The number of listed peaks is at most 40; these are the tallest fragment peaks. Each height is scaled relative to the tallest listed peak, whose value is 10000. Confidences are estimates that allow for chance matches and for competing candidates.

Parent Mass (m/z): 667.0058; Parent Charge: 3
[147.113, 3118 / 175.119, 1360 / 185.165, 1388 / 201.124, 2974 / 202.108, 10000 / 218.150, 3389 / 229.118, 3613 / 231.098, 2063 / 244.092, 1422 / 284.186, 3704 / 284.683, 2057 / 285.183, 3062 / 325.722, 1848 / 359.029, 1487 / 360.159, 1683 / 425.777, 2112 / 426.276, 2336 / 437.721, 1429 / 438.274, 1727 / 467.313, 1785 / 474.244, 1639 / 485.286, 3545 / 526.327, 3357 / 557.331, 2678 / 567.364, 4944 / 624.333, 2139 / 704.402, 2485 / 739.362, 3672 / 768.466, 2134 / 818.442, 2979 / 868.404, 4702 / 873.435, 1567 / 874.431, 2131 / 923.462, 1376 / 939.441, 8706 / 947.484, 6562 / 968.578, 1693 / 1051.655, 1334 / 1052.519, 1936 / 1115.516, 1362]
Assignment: KSVELFNELAEDADKYK [near certain]
Mods: none | Calculated monoisotopic mass: 1997.9946 Da | Precursor mass error: +0.5 ppm | Share of listed intensity explained: 37% | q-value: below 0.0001 | Measured neutral mass: 1997.996 Da | Order taken from the database: K1-L5, A13-D14, K15-Y16
What each peak is: 939.441 y_8 | 947.484 b_8 | 868.404 y_7 | 739.362 y_6 | 147.113 y_1 | 818.442 b_7 | 557.331 b_5 | 704.402 b_6 | 624.333 y_5 | 1052.519 y_9 | 438.274 y_3 | 474.244 b_8(2+)

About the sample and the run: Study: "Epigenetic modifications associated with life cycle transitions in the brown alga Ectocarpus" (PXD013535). The biological source of the sample is Ectocarpus siliculosus. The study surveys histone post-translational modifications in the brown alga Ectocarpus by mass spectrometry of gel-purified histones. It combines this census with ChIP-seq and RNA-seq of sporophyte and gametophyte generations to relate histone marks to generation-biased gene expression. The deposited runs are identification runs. Sample conditions: strain: Ec32; material: histones from isolated nuclei; extract: acid-extracted histones, SDS-PAGE gel band, protease digest. The digestion used trypsin. MS2 spectra: HCD, acquired on Q Exactive HF-X.